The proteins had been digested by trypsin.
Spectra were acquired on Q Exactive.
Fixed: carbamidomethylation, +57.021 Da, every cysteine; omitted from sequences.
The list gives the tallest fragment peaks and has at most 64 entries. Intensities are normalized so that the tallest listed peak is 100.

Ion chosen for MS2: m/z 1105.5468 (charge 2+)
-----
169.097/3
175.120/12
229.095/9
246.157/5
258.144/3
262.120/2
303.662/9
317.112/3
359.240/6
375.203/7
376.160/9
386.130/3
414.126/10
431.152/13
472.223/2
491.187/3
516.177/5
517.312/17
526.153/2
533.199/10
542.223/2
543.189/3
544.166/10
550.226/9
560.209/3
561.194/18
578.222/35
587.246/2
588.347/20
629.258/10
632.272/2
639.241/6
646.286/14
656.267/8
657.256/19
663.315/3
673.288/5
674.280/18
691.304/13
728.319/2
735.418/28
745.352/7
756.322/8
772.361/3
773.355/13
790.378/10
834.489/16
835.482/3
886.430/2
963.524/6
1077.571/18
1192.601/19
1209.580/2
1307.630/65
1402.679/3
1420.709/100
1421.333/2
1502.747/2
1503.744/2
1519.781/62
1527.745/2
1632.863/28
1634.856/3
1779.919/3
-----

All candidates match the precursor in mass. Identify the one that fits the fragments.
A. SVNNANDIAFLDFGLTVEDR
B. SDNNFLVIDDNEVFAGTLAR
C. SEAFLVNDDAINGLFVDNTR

B, namely SDNNFLVIDDNEVFAGTLAR. Compare the matched b and y ions: 1 for A, 20 for B and 1 for C.

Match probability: 99%
Peak identities: y1 175.120 | internal NN 229.095 | y2 246.157 | internal NF 262.120 | b3 317.112 | y3 359.240 | internal NFL 375.203 | internal NNF 376.160 | b4-NH3 414.126 | b4 431.152 | internal DNNF 491.187 | y5 517.312 | a5 550.226 | b5-H2O 560.209 | b5-NH3 561.194 | b5 578.222 | y6 588.347 | a6 663.315 | b6-H2O 673.288 | b6-NH3 674.280 | b6 691.304 | y7 735.418 | b7-H2O 772.361 | b7-NH3 773.355 | b7 790.378 | y8 834.489 | b8-NH3 886.430 | y9 963.524 | y10 1077.571 | y11 1192.601 | y12 1307.630 | y13 1420.709 | y14-NH3 1502.747 | y14-NH3+i 1503.744 | y14 1519.781 | y15 1632.863 | y16 1779.919